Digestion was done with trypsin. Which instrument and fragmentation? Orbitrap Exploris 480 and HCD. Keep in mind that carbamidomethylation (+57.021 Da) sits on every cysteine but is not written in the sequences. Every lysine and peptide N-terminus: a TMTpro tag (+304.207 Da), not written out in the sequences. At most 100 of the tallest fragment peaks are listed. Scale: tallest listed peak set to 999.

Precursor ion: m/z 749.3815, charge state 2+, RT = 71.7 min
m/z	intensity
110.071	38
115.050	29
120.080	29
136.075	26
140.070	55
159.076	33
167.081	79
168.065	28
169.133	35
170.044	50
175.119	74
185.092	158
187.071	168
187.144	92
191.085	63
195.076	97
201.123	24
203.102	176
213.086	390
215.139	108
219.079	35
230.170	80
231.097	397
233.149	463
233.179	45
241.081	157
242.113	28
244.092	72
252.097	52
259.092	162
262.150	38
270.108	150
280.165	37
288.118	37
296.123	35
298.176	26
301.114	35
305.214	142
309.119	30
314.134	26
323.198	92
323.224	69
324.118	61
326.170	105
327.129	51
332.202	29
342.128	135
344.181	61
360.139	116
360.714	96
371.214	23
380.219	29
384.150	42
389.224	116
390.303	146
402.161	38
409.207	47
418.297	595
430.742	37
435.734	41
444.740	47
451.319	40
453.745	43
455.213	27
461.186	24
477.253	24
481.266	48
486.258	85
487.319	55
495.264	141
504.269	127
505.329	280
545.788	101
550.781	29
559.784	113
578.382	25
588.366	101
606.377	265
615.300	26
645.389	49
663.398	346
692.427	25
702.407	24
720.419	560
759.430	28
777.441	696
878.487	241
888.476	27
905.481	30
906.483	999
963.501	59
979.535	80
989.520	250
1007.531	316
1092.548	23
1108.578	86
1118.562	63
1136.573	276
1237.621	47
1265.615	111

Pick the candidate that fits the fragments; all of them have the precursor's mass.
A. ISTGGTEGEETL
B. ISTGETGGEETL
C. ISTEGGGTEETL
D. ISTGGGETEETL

ISTGGGETEETL, candidate D.

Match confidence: very high
Peak labels:
- 115.050: internal GG
- 159.076: internal TG
- 187.071: internal GE
- 203.102: internal ET-CO
- 213.086: internal ET-H2O
- 215.139: y2-H2O
- 231.097: internal ET
- 233.149: y2
- 241.081: internal EE-H2O
- 244.092: internal GGE
- 259.092: internal EE
- 270.108: internal GET-H2O
- 288.118: internal GET
- 301.114: internal GGGE
- 305.214: whole tag
- 342.128: internal ETE-H2O
- 344.181: y3-H2O
- 360.139: internal ETE
- 390.303: a1
- 418.297: b1
- 461.186: internal TEET
- 487.319: b2-H2O
- 505.329: b2
- 578.382: a3
- 588.366: b3-H2O
- 606.377: b3
- 645.389: b4-H2O
- 663.398: b4
- 692.427: a5
- 702.407: b5-H2O
- 720.419: b5
- 759.430: b6-H2O
- 777.441: b6
- 878.487: a7
- 888.476: b7-H2O
- 906.483: b7
- 979.535: a8
- 989.520: b8-H2O
- 1007.531: b8
- 1108.578: a9
- 1118.562: b9-H2O
- 1136.573: b9
- 1237.621: a10
- 1265.615: b10